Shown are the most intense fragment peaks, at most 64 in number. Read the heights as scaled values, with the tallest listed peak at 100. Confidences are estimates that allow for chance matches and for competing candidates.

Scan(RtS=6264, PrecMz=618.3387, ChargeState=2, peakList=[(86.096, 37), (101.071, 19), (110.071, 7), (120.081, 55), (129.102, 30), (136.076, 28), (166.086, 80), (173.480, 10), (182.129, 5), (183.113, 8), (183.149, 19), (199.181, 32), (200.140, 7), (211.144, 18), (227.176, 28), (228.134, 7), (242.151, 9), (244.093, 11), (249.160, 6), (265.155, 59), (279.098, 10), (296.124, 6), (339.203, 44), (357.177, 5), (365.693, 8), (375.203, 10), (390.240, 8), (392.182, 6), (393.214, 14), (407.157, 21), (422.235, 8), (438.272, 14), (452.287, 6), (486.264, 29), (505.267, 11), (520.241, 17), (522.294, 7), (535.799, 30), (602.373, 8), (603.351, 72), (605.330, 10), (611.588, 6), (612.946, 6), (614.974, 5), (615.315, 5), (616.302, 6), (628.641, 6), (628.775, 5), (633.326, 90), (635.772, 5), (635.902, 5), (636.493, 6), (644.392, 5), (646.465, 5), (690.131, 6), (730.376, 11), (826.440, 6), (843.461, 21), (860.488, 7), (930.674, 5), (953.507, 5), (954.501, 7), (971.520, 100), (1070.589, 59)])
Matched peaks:
971.520 b8
633.326 b5
166.086 y1
603.351 y5
265.155 y2
1070.589 b9
120.081 immonium F
339.203 QPL internal
86.096 immonium L/I
199.181 a2
136.076 immonium Y
227.176 b2
407.157 YDQ internal
843.461 b7
183.149 PL-CO internal
101.071 immonium Q
211.144 PL internal
520.241 LYDQ internal
438.272 PLQV internal
393.214 y3
730.376 b6
505.267 b4
244.093 DQ internal
375.203 y3-H2O
605.330 a5
279.098 YD internal
242.151 LQ internal
390.240 b3
200.140 QV-CO internal
228.134 QV internal
954.501 b8-NH3
826.440 b7-NH3
616.302 b5-NH3
392.182 LYD internal
953.507 b8-H2O
615.315 b5-H2O
Leading candidate: LLYDQPLQVF (near certain, 99%)
PTMs: none
Calculated monoisotopic mass: 1234.6598 Da
Intensity explained: 80%
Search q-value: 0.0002
Source protein: Erbin (ERBIN, Q96RT1)
Species: Homo sapiens

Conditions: Origin (species): Homo sapiens. Recorded for this sample: run type: fraction series; strain: SK-N-MC expressing HLA-A*02:01; material: cells; health: Ewing sarcoma; treatment: interferon gamma; dose: 100 IU/mL; time: 24 h; extract: HLA class I peptides (bb7.2 immunoprecipitation); fraction: 3. Digestion: none; peptides measured without protease treatment. The mass spectrometer used was Orbitrap Fusion, with HCD as the fragmentation method.